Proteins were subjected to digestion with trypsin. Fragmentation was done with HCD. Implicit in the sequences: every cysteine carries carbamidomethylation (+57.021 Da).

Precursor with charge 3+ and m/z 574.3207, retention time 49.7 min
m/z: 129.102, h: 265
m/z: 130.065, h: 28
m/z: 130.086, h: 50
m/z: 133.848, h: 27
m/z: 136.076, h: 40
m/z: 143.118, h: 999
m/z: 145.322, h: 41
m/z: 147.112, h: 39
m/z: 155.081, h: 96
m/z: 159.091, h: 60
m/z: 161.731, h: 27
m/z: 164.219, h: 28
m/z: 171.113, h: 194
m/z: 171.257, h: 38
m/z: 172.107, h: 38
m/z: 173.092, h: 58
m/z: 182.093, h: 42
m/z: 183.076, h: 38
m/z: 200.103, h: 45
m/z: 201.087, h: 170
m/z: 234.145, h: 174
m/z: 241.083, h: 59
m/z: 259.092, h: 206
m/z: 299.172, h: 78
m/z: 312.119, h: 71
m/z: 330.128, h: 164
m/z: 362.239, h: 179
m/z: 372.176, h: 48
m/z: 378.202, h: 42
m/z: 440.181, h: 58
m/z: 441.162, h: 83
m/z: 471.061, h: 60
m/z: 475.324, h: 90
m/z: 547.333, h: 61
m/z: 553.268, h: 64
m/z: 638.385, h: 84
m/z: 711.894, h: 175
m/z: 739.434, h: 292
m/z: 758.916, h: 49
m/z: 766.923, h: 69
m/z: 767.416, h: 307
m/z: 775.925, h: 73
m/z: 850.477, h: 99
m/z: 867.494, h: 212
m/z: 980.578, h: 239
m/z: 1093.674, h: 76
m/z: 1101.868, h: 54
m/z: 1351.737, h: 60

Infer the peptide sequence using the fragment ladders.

For the precursor at m/z 574.3207 in charge state 3+, the neutral mass is 1719.940 Da.

Reading from the C-terminal end, the y series starts at water plus a proton (19.018):
y1 147.112: +128.094 = K
y2 234.145: +87.033 = S
y3 362.239: +128.094 = K
y4 475.324: +113.085 = L/I
y5 638.385: +163.061 = Y
y6 739.434: +101.049 = T
y7 867.494: +128.060 = Q
y8 980.578: +113.084 = L/I
y(n) 1351.737: +371.159 = an unassigned stretch
The last y ion falls 369.21 short of MH+, which corresponds to an unassigned stretch

b ladder, starting at 1.007 for a proton, read from the N-terminus:
b2 171.113: +170.106 = maybe A + V, or G + L/I; order not shown
b3 299.172: +128.059 = Q

The complement of y 1351.737 lies 71.05 from b 299.172: A

What the steps support is [170.106]QA[371.159]LQTYLKSK; they leave the rest open. Read L as L or I.

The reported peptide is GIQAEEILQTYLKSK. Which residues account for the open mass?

Gap 170.106 -> GI (170.106)
Gap 371.159 -> EEI (371.169)
The peptide's calculated mass is 1719.941 Da.

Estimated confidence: 99%
Assignments:
  129.102 y1-18
  130.086 y1-17
  136.076 imm. Y
  143.118 a2
  147.112 y1
  171.113 b2
  172.107 int(QA-28)
  173.092 int(AE-28)
  183.076 int(AE-18)
  200.103 int(QA)
  201.087 int(AE)
  234.145 y2
  241.083 int(EE-18)
  259.092 int(EE)
  299.172 b3
  312.119 int(AEE-18)
  330.128 int(AEE)
  362.239 y3
  372.176 int(EEI)
  378.202 int(TYL)
  475.324 y4
  547.333 y9^2
  638.385 y5
  711.894 y12^2
  739.434 y6
  766.923 y13-18^2
  767.416 y13-17^2
  775.925 y13^2
  867.494 y7
  980.578 y8
  1351.737 y11